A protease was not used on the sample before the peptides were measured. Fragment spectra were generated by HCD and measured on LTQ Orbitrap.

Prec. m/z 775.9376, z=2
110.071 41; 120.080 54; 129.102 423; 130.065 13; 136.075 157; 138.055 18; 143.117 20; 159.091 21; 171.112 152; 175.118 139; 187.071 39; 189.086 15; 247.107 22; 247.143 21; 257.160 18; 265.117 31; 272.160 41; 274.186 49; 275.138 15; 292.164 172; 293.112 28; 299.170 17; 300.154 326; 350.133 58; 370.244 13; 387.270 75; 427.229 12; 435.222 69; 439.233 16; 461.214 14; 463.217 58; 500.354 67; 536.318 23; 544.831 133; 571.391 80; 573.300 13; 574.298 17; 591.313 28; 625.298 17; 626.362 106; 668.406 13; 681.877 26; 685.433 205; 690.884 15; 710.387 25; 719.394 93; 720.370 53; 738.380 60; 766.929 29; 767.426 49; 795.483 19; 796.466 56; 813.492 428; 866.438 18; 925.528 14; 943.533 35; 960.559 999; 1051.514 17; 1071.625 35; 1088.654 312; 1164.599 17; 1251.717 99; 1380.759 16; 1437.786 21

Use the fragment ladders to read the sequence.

The neutral mass is 1549.861 Da for the 2+ precursor at m/z 775.9376.

y ladder, starting at 19.018 for water plus a proton, read from the C-terminus:
y1 175.118: +156.100 = R
y2 274.186: +99.068 = V
y3 387.270: +113.084 = L/I
y4 500.354: +113.084 = L/I
y5 571.391: +71.037 = A
y6 685.433: +114.042 = N
y7 813.492: +128.059 = Q
y8 960.559: +147.067 = F
y9 1088.654: +128.095 = K
y10 1251.717: +163.063 = Y
y11 1380.759: +129.042 = E
y12 1437.786: +57.027 = G
Step from the last y ion to MH+: 113.08 = L/I

b ladder from the N-terminus, baseline proton = 1.007:
b2 171.112: +170.105 = a gap, perhaps A + V, or G + L/I
b3 300.154: +129.042 = E
b4 463.217: +163.063 = Y
b5 591.313: +128.096 = K
b6 738.380: +147.067 = F
b7 866.438: +128.058 = Q
b9 1051.514: +185.076 = a gap, perhaps A + N, or G + Q
b10 1164.599: +113.085 = L/I
Last b -> MH+ - H2O (whole peptide): 368.26 = a gap, left open

The matched sequence, LGEYKFQNALLVR, has a theoretical mass of 1549.862 Da. Note that the steps do not separate L from I.

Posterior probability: 99%
Peak labels: {"120.080": "immonium F", "136.075": "immonium Y", "143.117": "a2", "171.112": "b2", "175.118": "y1", "187.071": "int. GE", "257.160": "y2-NH3", "265.117": "int. EY-CO", "272.160": "a3", "274.186": "y2", "292.164": "int. YK", "293.112": "int. EY", "299.170": "int. NAL", "300.154": "b3", "350.133": "int. GEY", "370.244": "y3-NH3", "387.270": "y3", "427.229": "int. QNAL", "435.222": "a4", "439.233": "int. YKF", "461.214": "int. FQNA", "463.217": "b4", "500.354": "y4", "536.318": "y9-NH3++", "544.831": "y9++", "571.391": "y5", "573.300": "b5-H2O", "591.313": "b5", "626.362": "y10++", "668.406": "y6-NH3", "681.877": "y11-H2O++", "685.433": "y6", "690.884": "y11++", "710.387": "y12-H2O++", "719.394": "y12++", "720.370": "b6-H2O", "738.380": "b6", "766.929": "precursor-H2O++", "767.426": "precursor-NH3++", "796.466": "y7-NH3", "813.492": "y7", "866.438": "b7", "943.533": "y8-NH3", "960.559": "y8", "1051.514": "b9", "1071.625": "y9-NH3", "1088.654": "y9", "1164.599": "b10", "1251.717": "y10", "1380.759": "y11", "1437.786": "y12"}